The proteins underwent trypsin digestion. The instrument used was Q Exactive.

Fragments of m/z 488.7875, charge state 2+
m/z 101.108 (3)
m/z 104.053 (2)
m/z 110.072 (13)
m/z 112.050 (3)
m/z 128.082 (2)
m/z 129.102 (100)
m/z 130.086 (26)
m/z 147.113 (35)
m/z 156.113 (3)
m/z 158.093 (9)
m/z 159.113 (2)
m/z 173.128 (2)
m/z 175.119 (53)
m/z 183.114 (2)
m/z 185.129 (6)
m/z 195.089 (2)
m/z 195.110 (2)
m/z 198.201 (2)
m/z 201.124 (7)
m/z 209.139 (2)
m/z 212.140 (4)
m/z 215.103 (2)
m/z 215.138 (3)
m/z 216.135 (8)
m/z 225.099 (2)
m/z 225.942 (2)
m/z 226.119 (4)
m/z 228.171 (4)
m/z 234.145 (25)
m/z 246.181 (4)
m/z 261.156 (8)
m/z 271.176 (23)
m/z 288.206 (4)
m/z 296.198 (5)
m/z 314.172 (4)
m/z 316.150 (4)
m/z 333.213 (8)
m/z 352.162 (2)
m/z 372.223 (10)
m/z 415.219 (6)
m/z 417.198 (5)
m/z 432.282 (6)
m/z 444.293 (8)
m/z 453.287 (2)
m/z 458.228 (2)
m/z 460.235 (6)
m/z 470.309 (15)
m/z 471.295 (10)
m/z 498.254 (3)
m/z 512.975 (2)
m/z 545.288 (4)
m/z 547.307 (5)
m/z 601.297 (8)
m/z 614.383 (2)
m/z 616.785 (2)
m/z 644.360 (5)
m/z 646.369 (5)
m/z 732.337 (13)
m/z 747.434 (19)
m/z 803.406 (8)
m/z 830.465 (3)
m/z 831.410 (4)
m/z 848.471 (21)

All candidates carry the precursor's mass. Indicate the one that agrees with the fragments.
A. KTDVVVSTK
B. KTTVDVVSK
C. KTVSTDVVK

B
How many b and y ions does each candidate match? 4 for A, 12 for B and 5 for C.

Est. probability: 99%
Fragment ions: y1 = 147.113, y2 = 234.145, y3 = 333.213, y4 = 432.282, y5 = 547.307, y6 = 646.369, y7 = 747.434, y8 = 848.471, b5 = 545.288, b6 = 644.360, b7++ = 372.223, b8 = 830.465, y1-H2O = 129.102, y1-NH3 = 130.086, y2-H2O = 216.135, b2-H2O = 212.140, b3-NH3 = 314.172, a1 = 101.108, internal-TVD = 316.150, internal-TVDV = 415.219, internal-TTVD = 417.198